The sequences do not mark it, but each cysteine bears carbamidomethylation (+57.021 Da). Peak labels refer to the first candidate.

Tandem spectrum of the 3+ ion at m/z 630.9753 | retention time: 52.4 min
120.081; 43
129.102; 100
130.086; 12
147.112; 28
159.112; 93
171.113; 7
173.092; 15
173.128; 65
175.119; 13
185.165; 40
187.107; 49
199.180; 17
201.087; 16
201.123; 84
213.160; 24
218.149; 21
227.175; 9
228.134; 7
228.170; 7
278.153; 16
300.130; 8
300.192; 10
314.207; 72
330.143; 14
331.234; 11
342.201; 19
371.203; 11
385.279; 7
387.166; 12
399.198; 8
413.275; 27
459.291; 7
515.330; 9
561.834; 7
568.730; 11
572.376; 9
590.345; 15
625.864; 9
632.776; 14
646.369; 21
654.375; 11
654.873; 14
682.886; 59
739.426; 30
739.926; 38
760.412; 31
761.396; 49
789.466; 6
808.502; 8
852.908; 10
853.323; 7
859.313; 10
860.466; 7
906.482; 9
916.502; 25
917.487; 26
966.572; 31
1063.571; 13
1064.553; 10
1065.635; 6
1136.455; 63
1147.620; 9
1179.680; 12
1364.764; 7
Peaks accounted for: y1 +K (147.11), y2 +M (278.15), y7 (853.32), y9 +PW (1136.46), y9^2+ (568.73), y10^2+ +K (632.78), y14^2+ (852.91), b2 +SV (187.11), b3 +L (300.19), b4 +L (413.28), y1-H2O (129.10), y1-NH3 (130.09), a2 (159.11), a4 (385.28), int(LLD) (342.20)
Best candidate: SVLLDVKPWDDETDMK
Probability: 0.99
Molecular formula: C83H131N19O29S
Mass error: -2.1 ppm
Share of listed intensity explained: 32%
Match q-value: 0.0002
Specificity: one end was not made by the enzyme

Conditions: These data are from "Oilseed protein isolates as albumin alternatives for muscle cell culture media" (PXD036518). The protease here was trypsin. Fragmentation was carried out by HCD, with Orbitrap Exploris 480 as the instrument.